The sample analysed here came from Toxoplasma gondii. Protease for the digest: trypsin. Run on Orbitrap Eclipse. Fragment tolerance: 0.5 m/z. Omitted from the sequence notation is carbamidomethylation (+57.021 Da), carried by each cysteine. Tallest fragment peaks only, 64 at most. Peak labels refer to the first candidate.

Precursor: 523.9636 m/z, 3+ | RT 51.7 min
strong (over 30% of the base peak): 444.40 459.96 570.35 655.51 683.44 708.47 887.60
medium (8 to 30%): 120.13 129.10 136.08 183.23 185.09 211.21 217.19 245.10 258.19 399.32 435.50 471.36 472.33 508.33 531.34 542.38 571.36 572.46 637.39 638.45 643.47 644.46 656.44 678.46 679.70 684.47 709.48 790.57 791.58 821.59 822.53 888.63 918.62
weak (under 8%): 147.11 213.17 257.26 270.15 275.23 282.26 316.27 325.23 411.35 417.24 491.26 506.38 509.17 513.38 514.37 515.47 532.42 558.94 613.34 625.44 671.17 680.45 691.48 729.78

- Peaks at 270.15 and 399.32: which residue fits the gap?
  Between the peaks lies a gap of 129.17, matching glutamate (E), for which the residue mass is 129.04.

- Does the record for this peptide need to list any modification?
  No, there is none to report.

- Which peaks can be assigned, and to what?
  immonium F 120.13, a1 or y1-18 129.10, y1 147.11, y2-17 258.19, b2 270.15, y2 275.23, b3 399.32, y8-18^2+ 435.50, y8^2+ 444.40, y4 471.36, y4 iso1 472.33, b4 513.38, b5 570.35, b5 iso1 571.36, y5 572.46, y6-18 625.44, y6 643.47, y6 iso1 644.46, a6 655.51, b6 683.44, b6 iso1 684.47, y7 790.57, y7 iso1 791.58, y8 887.60, y8 iso1 888.63

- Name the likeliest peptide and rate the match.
  RLENGLPFATPVQK (high)